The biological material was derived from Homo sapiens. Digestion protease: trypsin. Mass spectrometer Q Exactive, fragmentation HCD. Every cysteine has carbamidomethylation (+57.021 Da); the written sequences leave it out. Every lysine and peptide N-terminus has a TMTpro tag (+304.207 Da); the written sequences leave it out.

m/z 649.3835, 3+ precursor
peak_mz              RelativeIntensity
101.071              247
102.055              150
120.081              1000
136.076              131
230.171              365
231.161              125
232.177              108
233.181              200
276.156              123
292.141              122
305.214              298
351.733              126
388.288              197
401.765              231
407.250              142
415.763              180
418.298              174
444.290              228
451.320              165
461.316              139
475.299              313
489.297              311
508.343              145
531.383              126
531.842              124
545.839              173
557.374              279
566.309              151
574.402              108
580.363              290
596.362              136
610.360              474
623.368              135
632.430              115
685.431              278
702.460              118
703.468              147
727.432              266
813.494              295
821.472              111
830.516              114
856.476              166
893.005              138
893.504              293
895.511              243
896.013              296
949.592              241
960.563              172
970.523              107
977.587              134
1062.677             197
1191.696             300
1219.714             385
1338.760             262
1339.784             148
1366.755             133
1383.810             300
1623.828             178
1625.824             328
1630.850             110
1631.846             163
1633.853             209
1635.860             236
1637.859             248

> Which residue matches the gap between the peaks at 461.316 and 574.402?
Spacing 113.086 -> leucine or isoleucine (L/I), residue mass 113.084.

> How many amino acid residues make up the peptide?
Number of residues: 10.

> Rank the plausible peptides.
RLQQFLEFKE
Assignment confidence: 0.99

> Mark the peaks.
imm. Q 101.071, imm. E 102.055, imm. F 120.081, b1^2 231.161, cleaved tag 305.214, b3^2 351.733, b4-NH3^2 407.250, b4^2 415.763, b1 461.316, b5^2 489.297, b6^2 545.839, b2-NH3 557.374, b2 574.402, y2 580.363, b7^2 610.360, b3-NH3 685.431, b3 702.460, y3 727.432, b4-NH3 813.494, b4 830.516, y4 856.476, a5 949.592, b5-NH3 960.563, b5 977.587, b7 1219.714

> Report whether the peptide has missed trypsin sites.
Number missed: 2, directly after R1 and K9.

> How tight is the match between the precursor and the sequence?
The theoretical value, m/z 649.3834, yields a relative error of +0.2 ppm.

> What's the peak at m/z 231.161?
That's b1^2 at m/z 231.161, in other words the first residue (R), charge 2+.

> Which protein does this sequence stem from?
Nucleoporin NDC1 (NDC1, Q9BTX1), residues 665 to 674.